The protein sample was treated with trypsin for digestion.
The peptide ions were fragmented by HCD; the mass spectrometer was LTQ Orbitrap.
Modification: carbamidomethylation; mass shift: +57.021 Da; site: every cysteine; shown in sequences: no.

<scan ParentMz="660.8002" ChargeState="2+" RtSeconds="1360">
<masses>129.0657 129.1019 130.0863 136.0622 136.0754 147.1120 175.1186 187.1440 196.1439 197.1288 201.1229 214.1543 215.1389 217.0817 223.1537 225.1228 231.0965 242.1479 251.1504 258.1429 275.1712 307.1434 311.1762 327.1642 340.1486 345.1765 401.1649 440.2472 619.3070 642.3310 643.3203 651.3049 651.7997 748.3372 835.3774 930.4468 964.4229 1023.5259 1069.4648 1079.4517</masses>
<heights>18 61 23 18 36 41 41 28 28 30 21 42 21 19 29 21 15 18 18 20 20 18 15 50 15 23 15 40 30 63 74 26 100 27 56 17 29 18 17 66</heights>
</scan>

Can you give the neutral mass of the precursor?
The neutral mass is 1319.586 Da, from (m/z − 1.00728) × 2.

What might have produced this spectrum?
QLDESEEEVSR (99%)

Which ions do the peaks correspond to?
175.12 -> y1; 214.15 -> a2; 225.12 -> b2-NH3; 242.15 -> b2; 340.15 -> b3-NH3; 619.31 -> y5; 651.80 -> precursor-H2O++; 748.34 -> y6; 835.38 -> y7; 964.42 -> y8; 1079.45 -> y9

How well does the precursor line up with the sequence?
With a calculated m/z of 660.7993, the error comes to +1.3 ppm.

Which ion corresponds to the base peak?
Peak at m/z 651.7997, assigned precursor-H2O++: the whole peptide after loss of water.

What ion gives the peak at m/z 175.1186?
The ion y1 accounts for m/z 175.1186: the last residue (R), charge 1+.